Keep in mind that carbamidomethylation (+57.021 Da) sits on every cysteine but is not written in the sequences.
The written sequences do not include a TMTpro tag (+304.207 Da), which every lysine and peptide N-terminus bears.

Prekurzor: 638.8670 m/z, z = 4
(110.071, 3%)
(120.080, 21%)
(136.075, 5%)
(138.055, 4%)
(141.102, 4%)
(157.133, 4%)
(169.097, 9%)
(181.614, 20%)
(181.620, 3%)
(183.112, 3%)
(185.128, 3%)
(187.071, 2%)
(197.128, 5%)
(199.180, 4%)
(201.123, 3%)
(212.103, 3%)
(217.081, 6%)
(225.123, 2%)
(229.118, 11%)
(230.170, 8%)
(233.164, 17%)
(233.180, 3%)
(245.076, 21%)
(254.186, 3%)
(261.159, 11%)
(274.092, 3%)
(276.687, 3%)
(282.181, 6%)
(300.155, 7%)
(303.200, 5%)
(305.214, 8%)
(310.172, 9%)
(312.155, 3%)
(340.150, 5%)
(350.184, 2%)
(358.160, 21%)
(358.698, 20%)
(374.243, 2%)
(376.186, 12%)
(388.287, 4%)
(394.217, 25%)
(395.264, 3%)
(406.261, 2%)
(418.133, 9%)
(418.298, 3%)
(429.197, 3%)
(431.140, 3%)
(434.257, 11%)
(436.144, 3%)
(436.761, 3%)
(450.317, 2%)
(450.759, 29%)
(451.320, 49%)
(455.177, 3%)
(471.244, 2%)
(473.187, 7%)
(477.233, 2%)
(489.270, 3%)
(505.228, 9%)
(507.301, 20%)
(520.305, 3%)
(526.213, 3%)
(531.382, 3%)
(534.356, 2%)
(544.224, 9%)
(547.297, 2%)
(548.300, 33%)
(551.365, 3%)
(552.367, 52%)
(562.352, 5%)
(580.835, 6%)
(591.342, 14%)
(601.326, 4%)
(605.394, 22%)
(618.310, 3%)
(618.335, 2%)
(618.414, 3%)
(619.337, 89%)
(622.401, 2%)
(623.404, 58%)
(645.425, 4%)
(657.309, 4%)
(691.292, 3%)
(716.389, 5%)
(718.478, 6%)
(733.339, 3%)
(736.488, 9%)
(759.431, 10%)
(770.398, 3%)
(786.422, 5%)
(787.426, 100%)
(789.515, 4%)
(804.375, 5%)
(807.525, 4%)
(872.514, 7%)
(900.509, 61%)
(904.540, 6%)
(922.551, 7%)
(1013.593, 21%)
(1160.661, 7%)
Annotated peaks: 120.080 immonium F | 141.102 int(AP-CO) | 157.133 int(AI-CO) | 169.097 int(AP) | 185.128 int(AI) | 187.071 int(DA) | 201.123 int(ID-CO) | 217.081 int(DE-CO) | 229.118 int(ID) | 233.164 int(IF-CO) | 245.076 int(DE) | 261.159 int(IF) | 276.687 y2^2 | 282.181 int(PAI) | 300.155 int(IDA) | 303.200 y3-H2O^2 | 305.214 whole tag | 340.150 int(IDE-H2O) | 358.160 int(IDE) | 374.243 int(IIF) | 376.186 int(FID) | 395.264 y5-H2O^2 | 406.261 a1 | 429.197 int(EIDA) | 434.257 b1 | 451.320 y1 | 471.244 int(IDEI) | 473.187 int(DEID) | 489.270 int(IFID) | 505.228 int(FIDE) | 520.305 a2 | 534.356 y2-H2O | 548.300 b2 | 552.367 y2 | 591.342 a3 | 601.326 b3-H2O | 605.394 y3-H2O | 619.337 b3 | 623.404 y3 | 716.389 b4 | 718.478 y4-H2O | 736.488 y4 | 759.431 a5 | 770.398 b5-NH3 | 787.426 b5 | 789.515 y5-H2O | 807.525 y5 | 872.514 a6 | 900.509 b6 | 904.540 y6-H2O | 922.551 y6 | 1013.593 b7 | 1160.661 b8
Proposed sequence: ENAPAIIFIDEIDAIATK (99%)
Modifications: only the fixed ones
Elemental formula: C104[13C]14H192N22[15N]4O35
Monoisotopic mass: 2551.4395 Da
Explained intensity: 74%
Bonds covered: 14 of 17
Protein: 26S proteasome regulatory subunit 6B (PSMC4, P43686)
Location: 256-273
Measured neutral mass: 2551.439 Da

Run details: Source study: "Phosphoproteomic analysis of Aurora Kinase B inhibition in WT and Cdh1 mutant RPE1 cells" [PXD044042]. The sample originates from Homo sapiens. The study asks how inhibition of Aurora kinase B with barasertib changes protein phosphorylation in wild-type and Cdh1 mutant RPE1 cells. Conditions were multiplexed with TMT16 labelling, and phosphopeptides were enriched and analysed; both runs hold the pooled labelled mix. The sample: strain: RPE1; material: cells; tmt mix: wild type and Cdh1 mutant, barasertib and untreated. Digested with trypsin. Mass spectrometer: Orbitrap Eclipse. Fragmentation method: HCD.